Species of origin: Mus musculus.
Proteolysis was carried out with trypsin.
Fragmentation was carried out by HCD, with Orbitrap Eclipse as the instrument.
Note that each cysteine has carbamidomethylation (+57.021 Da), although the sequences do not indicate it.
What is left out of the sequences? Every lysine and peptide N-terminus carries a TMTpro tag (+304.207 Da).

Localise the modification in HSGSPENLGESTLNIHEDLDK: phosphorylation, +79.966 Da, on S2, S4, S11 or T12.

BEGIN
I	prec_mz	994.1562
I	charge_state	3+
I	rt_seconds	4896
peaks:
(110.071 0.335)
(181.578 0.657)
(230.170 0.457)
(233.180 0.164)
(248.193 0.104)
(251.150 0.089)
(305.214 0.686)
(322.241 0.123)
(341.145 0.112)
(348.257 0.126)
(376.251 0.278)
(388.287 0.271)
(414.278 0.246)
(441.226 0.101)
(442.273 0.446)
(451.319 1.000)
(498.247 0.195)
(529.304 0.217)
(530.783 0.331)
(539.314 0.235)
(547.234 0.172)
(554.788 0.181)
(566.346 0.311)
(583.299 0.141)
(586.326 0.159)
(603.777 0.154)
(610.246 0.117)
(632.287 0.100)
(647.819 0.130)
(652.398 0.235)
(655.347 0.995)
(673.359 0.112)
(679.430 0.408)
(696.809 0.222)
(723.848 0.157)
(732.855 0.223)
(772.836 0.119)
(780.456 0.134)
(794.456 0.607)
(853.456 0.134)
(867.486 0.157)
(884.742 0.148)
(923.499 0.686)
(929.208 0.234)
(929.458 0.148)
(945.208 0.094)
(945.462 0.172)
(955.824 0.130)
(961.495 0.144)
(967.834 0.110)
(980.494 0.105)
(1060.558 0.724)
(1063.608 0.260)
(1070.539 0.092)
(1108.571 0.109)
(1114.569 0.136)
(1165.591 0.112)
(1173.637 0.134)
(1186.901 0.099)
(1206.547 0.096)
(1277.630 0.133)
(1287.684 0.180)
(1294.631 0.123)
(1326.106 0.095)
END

The modification must be on S4, not on S2, to fit b2 at 529.304 and b3 at 586.326. b7(2+) at 547.234, b8(2+) at 603.777 and b10(2+) at 696.809 will fit S4 but will not fit S11. Fits S4, not T12: b7(2+) at 547.234, b8(2+) at 603.777 and b10(2+) at 696.809. Assigned site S4: HSGS[+79.9663]PENLGESTLNIHEDLDK.

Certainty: 99%
Assigned peaks:
* 451.319 = y1
* 655.347 = b4-H3PO4
* 1060.558 = y6
* 923.499 = y5
* 305.214 = intact tag
* 794.456 = y4
* 442.273 = b1
* 679.430 = y3
* 110.071 = imm. H
* 530.783 = y6(2+)
* 566.346 = y2
* 414.278 = a1
* 696.809 = b10(2+)
* 529.304 = b2
* 498.247 = b7-H3PO4(2+)
* 554.788 = b8-H3PO4(2+)
* 1287.684 = y8
* 547.234 = b7(2+)
* 586.326 = b3
* 603.777 = b8(2+)
* 961.495 = p-H3PO4(3+)
* 583.299 = b9-H3PO4(2+)
* 1114.569 = y17(2+)
* 1173.637 = y7
* 647.819 = b10-H3PO4(2+)
* 1294.631 = b10-H3PO4
* 1165.591 = b9-H3PO4
* 341.145 = internal-PEN
* 1108.571 = b8-H3PO4
* 980.494 = b16-H3PO4(2+)
* 441.226 = b6-H3PO4(2+)
* 632.287 = b9(2+)
* 1206.547 = b8
* 251.150 = internal-IH